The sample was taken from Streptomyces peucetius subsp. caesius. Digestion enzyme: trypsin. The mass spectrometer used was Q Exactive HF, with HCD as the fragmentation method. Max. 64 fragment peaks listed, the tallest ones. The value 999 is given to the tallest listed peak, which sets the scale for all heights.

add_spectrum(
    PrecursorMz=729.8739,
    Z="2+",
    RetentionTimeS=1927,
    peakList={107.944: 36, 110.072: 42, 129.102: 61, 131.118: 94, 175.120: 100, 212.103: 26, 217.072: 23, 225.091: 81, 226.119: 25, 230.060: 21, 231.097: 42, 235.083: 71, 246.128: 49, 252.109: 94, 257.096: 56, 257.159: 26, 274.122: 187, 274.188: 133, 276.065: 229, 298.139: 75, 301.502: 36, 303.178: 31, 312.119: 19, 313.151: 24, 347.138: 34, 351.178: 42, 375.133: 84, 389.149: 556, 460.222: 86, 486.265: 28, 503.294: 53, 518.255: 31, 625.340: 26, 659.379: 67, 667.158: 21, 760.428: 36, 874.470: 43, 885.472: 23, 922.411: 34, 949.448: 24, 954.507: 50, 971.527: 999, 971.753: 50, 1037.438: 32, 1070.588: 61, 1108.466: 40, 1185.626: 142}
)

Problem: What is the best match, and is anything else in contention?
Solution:
1. IC[+57.0215]DVPNTGVTVQR	very high

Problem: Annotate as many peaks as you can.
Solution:
  175.120 y1
  212.103 internal PN
  246.128 a2
  274.122 b2
  276.065 internal C[+57.0215]D
  303.178 y2
  313.151 internal PNT
  375.133 internal C[+57.0215]DV
  389.149 b3
  486.265 y9²⁺
  503.294 y4
  659.379 y6
  760.428 y7
  874.470 y8
  954.507 y9-NH3
  971.527 y9
  1070.588 y10
  1185.626 y11
Probably co-isolated: NHVLEQLDKADSTTDEDVR, 3+, precursor 729.02. Ions: b2 252.109, y2 274.188, b3 351.178, y4 518.255, y8 922.411, y9 1037.438